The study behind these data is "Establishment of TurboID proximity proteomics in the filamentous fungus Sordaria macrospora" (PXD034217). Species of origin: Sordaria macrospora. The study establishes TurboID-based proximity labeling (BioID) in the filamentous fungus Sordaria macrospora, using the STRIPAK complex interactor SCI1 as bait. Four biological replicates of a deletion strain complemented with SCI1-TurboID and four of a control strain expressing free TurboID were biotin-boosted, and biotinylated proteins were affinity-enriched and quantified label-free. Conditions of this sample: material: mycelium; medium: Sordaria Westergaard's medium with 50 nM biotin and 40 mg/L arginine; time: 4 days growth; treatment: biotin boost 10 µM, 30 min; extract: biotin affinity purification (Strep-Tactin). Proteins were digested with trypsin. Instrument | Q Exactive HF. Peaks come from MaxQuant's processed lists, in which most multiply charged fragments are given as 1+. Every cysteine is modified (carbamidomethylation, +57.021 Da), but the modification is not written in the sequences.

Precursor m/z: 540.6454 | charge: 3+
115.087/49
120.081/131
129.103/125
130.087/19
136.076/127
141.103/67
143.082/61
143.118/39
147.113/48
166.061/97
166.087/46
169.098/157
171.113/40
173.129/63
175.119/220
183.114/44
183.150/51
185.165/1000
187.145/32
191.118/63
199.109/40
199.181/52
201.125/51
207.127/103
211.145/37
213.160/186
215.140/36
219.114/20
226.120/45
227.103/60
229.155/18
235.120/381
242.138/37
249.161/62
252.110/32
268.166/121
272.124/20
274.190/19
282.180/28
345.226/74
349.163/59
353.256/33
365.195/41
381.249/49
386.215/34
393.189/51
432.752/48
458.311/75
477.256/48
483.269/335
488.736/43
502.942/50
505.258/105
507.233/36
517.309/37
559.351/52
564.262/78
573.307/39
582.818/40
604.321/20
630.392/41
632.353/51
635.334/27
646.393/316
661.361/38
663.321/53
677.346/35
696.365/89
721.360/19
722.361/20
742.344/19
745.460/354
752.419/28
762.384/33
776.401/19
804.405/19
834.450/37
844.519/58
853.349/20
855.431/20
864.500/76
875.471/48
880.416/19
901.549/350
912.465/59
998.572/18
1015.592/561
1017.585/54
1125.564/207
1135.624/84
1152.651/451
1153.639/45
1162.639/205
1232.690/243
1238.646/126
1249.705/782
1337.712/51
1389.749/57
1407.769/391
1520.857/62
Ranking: {"VISAPHNGVVSTLAVR": "99%"}
Chemical formula: C71H122N22O21
Matched intensity: 66%
Bond coverage: 14 of 15
Termini: one end was not made by the enzyme
Matched peaks: 175.119 y1, 274.190 y2, 345.226 y3, 458.311 y4, 559.351 y5, 646.393 y6, 745.460 y7, 844.519 y8, 901.549 y9, 1015.592 y10, 1152.651 y11, 1249.705 y12, 1407.769 y14, 1520.857 y15, 213.160 b2, 776.401 b8, 875.471 b9, 1162.639 b12, 998.572 y10-NH3, 1135.624 y11-NH3, 1232.690 y12-NH3, 1389.749 y14-H2O, 752.419 y15-NH3^2+, 282.180 b3-H2O, 573.307 b12-NH3^2+, 185.165 a2, 141.103 int AP-CO, 143.118 int AV-CO, 169.098 int AP, 171.113 int AV, 173.129 int IS-CO, 183.114 int IS-H2O, 187.145 int TL-CO, 201.125 int IS, 215.140 int TL, 235.120 int PH, 252.110 int HN, 349.163 int PHN, 393.189 int SAPH, 604.321 int PHNGVV